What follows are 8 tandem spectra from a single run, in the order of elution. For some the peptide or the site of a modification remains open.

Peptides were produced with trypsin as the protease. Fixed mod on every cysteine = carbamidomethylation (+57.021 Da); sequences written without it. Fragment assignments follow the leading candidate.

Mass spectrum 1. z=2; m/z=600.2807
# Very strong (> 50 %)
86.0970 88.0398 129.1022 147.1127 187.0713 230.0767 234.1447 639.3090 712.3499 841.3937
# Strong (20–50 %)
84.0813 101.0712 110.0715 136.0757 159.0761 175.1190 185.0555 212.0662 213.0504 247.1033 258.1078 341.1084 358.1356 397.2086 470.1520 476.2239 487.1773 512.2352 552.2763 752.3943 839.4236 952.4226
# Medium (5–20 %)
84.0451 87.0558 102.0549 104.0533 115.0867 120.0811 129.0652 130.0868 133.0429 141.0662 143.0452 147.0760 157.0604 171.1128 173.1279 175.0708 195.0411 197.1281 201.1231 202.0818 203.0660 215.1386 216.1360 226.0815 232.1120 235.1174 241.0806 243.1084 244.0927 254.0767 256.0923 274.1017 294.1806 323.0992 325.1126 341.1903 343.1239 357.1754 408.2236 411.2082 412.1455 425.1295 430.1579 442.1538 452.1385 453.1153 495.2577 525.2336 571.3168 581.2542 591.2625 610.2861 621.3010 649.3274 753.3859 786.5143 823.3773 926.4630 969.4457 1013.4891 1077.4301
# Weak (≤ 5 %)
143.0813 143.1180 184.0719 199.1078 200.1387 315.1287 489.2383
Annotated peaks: y(1) +K at 147.1127 | y(2) +F at 294.1806 | y(3) +N at 408.2236 | y(4) +S at 495.2577 | y(5) +G at 552.2763 | y(6) +S at 639.3090 | y(7) +I at 752.3943 | y(8) +S at 839.4236 | y(9) +S at 926.4630 | y(10) +S at 1013.4891 | b(2) +AD at 187.0713 | b(3) +S at 274.1017 | y(1)-H2O at 129.1022 | y(1)-NH3 at 130.0868 | y(6)-H2O at 621.3010 | y(8)-H2O++ at 411.2082 | b(3)-H2O at 256.0923 | b(4)-H2O at 343.1239 | b(5)-H2O at 430.1579 | a(2) at 159.0761 | imm. K-NH3 at 84.0813 | imm. L/I at 86.0970 | imm. N at 87.0558 | imm. D at 88.0398 | imm. F at 120.0811
Peptide candidates:
1) ADSSSISGSNFK (prob. 99%)
Calculated monoisotopic mass: 1198.5466 Da

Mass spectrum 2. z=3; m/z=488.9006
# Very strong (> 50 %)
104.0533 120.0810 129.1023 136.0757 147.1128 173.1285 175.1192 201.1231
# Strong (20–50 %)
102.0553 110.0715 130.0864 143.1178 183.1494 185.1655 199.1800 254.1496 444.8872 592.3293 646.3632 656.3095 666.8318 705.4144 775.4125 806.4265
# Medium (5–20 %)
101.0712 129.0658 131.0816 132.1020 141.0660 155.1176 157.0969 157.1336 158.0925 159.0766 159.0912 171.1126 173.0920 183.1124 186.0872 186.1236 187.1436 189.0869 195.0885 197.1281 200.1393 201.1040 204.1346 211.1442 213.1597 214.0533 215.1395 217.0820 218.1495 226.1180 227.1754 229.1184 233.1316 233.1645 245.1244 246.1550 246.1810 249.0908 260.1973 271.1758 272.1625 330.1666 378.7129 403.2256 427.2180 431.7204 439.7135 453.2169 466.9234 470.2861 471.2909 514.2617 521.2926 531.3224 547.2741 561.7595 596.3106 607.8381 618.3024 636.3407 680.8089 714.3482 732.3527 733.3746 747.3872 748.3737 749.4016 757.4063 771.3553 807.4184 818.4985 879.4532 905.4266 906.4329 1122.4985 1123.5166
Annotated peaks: y(1) +K at 147.1128 | y(2) +A at 218.1495 | y(5) +ANK at 531.3224 | y(6) +D at 646.3632 | y(8) +ME at 906.4329 | y(10) +SE at 1122.4985 | y(10)++ at 561.7595 | y(11)++ +L at 618.3024 | y(12)++ +P at 666.8318 | y(12)+++ at 444.8872 | y(1)-H2O at 129.1023 | y(1)-NH3 at 130.0864 | y(2)-H2O at 200.1393 | y(2)-NH3 at 201.1231 | a(2) at 201.1040 | imm. E at 102.0553 | imm. M at 104.0533
Peptide candidates:
1) MPLSEMEDANKAK selected as M+1 (prob. 99%)
Calculated monoisotopic mass: 1462.6796 Da

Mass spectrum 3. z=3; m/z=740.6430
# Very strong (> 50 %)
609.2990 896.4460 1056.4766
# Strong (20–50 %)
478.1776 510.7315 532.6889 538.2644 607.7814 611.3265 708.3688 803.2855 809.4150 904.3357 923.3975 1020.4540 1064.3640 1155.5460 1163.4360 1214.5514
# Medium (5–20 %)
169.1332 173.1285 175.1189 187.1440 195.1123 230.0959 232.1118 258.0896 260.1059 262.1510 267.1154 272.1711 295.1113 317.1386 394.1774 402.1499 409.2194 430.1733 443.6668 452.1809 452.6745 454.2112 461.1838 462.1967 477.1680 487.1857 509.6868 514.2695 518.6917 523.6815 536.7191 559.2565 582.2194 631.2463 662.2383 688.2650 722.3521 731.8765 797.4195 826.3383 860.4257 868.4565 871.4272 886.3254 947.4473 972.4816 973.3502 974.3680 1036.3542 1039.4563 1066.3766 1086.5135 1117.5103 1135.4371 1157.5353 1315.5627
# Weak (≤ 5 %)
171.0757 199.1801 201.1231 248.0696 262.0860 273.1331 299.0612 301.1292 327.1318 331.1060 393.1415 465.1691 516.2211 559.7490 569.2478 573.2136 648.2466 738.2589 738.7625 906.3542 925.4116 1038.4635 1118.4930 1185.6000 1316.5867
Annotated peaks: y(1) +R at 175.1189 | y(2) +S at 262.1510 | y(3) +F at 409.2194 | y(4) +E at 538.2644 | y(5) +A at 609.2990 | y(6) +V at 708.3688 | y(7) +T at 809.4150 | y(8) +S at 896.4460 | y(9) +C at 1056.4766 | y(10) +V at 1155.5460 | b(2) +CR at 317.1386 | b(3) +C at 477.1680 | b(5) +PG at 631.2463 | b(6) +G at 688.2650 | b(7) +D at 803.2855 | b(7)++ at 402.1499 | b(8) +T at 904.3357 | b(8)++ at 452.6745 | b(9) +C at 1064.3640 | b(9)++ at 532.6889 | b(10) +V at 1163.4360 | b(10)++ at 582.2194 | b(11)++ +C at 662.2383 | y(9)-H2O at 1038.4635 | y(9)-NH3 at 1039.4563 | b(7)-H2O++ at 393.1415 | b(8)-H2O at 886.3254 | b(8)-H2O++ at 443.6668 | b(9)-H2O++ at 523.6815 | b(10)-H2O++ at 573.2136 | a(10) at 1135.4371 | int. TV-CO at 173.1285 | int. TV at 201.1231 | int. CP-CO at 230.0959 | int. CV-CO at 232.1118 | int. CS at 248.0696 | int. CP at 258.0896 | int. CV at 260.1059 | int. TC at 262.0860 | int. PGGD at 327.1318
Peptide candidates:
1) CRCPGGDTCVCSTVAEFSR selected as M+1 (prob. 99%)
Calculated monoisotopic mass: 2217.9024 Da

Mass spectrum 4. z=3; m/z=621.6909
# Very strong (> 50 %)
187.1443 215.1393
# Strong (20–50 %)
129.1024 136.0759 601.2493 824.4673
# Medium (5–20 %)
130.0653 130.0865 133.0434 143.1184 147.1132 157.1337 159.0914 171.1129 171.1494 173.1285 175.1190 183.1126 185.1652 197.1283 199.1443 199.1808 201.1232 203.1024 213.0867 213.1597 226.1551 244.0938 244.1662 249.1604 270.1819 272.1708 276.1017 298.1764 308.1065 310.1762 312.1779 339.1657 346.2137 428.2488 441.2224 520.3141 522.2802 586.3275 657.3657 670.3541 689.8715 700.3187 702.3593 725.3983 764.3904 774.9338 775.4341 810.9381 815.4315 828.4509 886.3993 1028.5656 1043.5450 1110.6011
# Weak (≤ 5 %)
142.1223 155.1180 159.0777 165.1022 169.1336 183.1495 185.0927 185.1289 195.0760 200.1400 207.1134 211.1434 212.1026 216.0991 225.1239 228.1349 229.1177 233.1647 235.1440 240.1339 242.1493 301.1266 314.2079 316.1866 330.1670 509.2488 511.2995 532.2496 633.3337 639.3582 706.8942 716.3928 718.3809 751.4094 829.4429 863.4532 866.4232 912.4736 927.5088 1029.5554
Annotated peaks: y(1) +K at 147.1132 | y(2) +Y at 310.1762 | y(4) +PL at 520.3141 | y(5) +H at 657.3657 | y(8)++ +HVK at 511.2995 | y(10)++ +ED at 633.3337 | y(11)++ +I at 689.8715 | y(12)++ +A at 725.3983 | y(13)++ +V at 774.9338 | y(14)++ +V at 824.4673 | b(2) +TI at 215.1393 | b(3) +V at 314.2079 | y(1)-H2O at 129.1024 | y(1)-NH3 at 130.0865 | y(12)-H2O++ at 716.3928 | b(2)-H2O at 197.1283 | a(2) at 187.1443 | int. VVA at 270.1819 | imm. Y at 136.0759 | y(13)++ M+1 at 775.4341
Peptide candidates:
1) TIVVAIEDHVKHPLYK selected as M+1 (prob. 99%)
Calculated monoisotopic mass: 1861.0462 Da

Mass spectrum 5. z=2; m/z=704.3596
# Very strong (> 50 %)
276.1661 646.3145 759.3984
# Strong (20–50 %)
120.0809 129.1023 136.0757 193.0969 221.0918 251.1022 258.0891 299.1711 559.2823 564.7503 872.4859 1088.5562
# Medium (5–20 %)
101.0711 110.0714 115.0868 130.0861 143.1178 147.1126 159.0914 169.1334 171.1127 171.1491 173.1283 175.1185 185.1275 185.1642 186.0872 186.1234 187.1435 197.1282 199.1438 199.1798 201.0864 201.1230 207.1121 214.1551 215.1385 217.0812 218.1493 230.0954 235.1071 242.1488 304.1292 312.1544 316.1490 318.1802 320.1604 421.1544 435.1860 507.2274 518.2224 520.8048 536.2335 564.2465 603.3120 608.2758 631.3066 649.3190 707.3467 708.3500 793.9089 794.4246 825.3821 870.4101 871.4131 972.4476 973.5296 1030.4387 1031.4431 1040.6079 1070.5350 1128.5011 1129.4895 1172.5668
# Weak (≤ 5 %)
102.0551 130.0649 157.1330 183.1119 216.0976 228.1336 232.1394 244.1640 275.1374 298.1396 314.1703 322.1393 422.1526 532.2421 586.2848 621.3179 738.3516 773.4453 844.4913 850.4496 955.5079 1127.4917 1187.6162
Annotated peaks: none
Peptide candidates: none found

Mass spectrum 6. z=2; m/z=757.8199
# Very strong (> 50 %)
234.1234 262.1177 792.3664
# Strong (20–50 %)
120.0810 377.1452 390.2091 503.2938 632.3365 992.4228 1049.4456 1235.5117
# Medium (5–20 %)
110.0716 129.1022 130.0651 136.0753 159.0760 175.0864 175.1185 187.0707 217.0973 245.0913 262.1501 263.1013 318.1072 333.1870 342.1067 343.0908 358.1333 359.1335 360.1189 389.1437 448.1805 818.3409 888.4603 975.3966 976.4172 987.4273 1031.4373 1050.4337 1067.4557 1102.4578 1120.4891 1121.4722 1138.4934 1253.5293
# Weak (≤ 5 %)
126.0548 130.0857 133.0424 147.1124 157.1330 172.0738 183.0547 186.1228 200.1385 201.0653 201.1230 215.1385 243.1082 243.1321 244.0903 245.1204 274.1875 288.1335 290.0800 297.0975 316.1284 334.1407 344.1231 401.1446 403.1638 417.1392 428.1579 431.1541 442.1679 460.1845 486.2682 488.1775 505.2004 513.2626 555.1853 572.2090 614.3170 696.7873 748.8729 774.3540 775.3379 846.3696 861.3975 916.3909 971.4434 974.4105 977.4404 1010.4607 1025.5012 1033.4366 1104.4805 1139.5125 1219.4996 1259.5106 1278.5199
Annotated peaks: y(1) +R at 175.1185 | y(2) +S at 262.1501 | y(3) +A at 333.1870 | y(4) +G at 390.2091 | y(5) +I at 503.2938 | y(6) +E at 632.3365 | y(7) +C at 792.3664 | y(9) +GW(diox) at 1067.4557 | y(10) +A at 1138.4934 | y(11) +D at 1253.5293 | b(2) +NF at 262.1177 | b(3) +D at 377.1452 | b(4) +A at 448.1805 | b(5) +G at 505.2004 | y(2)-NH3 at 245.1204 | y(5)-NH3 at 486.2682 | y(6)-H2O at 614.3170 | y(7)-H2O at 774.3540 | y(7)-NH3 at 775.3379 | y(8)-H2O at 992.4228 | y(9)-H2O at 1049.4456 | y(9)-NH3 at 1050.4337 | y(10)-H2O at 1120.4891 | y(10)-NH3 at 1121.4722 | y(11)-H2O at 1235.5117 | b(2)-NH3 at 245.0913 | b(3)-H2O at 359.1335 | b(3)-NH3 at 360.1189 | b(4)-NH3 at 431.1541 | b(5)-NH3 at 488.1775 | a(2) at 234.1234 | int. AS at 159.0760 | int. DA at 187.0707 | int. EI-CO at 215.1385 | int. EI at 243.1321 | int. DAG at 244.0903 | int. FD at 263.1013 | int. CE at 290.0800 | int. FDA at 334.1407 | int. CEI at 403.1638 | int. CEIG at 460.1845 | imm. F at 120.0810 | imm. C(cam) at 133.0424
Peptide candidates:
1) NFDAGW(diox)CEIGASR (prob. 90%)
Calculated monoisotopic mass: 1513.6256 Da

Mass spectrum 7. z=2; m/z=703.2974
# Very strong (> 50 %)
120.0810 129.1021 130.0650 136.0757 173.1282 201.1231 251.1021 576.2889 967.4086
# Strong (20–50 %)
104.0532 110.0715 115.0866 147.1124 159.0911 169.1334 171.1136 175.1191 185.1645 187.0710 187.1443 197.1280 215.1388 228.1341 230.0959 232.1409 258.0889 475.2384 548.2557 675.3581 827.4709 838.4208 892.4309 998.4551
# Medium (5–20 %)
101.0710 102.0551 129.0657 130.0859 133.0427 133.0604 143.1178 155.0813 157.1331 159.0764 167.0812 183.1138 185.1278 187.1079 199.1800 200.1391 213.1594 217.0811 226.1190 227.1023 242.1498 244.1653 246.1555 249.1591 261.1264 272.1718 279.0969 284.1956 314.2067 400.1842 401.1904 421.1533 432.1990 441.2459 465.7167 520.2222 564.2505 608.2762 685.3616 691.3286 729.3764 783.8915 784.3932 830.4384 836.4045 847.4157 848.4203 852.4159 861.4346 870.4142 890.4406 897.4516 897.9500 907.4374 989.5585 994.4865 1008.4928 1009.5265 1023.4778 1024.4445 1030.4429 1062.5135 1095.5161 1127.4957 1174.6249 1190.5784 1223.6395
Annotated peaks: none
Peptide candidates: not identified

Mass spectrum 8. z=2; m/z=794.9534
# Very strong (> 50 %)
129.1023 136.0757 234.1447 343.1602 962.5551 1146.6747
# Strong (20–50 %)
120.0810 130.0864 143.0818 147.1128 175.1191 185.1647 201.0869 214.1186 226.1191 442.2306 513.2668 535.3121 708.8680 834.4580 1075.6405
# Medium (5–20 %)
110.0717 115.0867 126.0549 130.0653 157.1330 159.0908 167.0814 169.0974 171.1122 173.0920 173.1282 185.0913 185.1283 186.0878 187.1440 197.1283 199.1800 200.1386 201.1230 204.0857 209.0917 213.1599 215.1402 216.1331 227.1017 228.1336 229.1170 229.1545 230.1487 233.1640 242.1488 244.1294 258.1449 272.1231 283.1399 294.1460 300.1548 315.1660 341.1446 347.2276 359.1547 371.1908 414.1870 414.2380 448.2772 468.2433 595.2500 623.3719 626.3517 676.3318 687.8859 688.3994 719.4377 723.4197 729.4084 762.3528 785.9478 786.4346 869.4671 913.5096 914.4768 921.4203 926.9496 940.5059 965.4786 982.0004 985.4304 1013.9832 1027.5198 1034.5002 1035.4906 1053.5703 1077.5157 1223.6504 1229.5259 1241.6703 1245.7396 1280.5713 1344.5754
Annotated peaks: y(1) +K at 147.1128 | y(2) +S at 234.1447 | y(3) +I at 347.2276 | y(4) +T at 448.2772 | y(5) +S at 535.3121 | y(7) +AI at 719.4377 | y(8) +D at 834.4580 | y(9) +K at 962.5551 | y(10) +L at 1075.6405 | y(11) +A at 1146.6747 | y(12) +V at 1245.7396 | y(12)++ at 623.3719 | y(13)++ +E at 687.8859 | y(14)++ +A at 723.4197 | b(2) +AA at 143.0818 | b(3) +A at 214.1186 | b(4) +E at 343.1602 | b(5) +V at 442.2306 | b(6) +A at 513.2668 | b(7) +L at 626.3517 | b(9) +KD at 869.4671 | b(10) +A at 940.5059 | b(13) +IST at 1241.6703 | y(1)-H2O at 129.1023 | y(1)-NH3 at 130.0864 | y(2)-H2O at 216.1331 | b(13)-H2O at 1223.6504 | a(2) at 115.0867 | a(4) at 315.1660 | a(5) at 414.2380 | parent-NH3++ at 785.9478 | int. AL-CO at 157.1330 | int. VA at 171.1122 | int. AE-CO at 173.0920 | int. IS-CO at 173.1282 | int. AL at 185.1283 | int. TI-CO at 187.1440 | int. TI-H2O at 197.1283 | int. AE at 201.0869 | int. IS at 201.1230 | int. TI at 215.1402 | int. EV at 229.1170 | int. KD at 244.1294 | int. AAE at 272.1231 | int. AEV at 300.1548 | int. AAEV at 371.1908
Peptide candidates:
1) AAAEVALKDAISTISK selected as M+1 (prob. 99%)
Calculated monoisotopic mass: 1586.8879 Da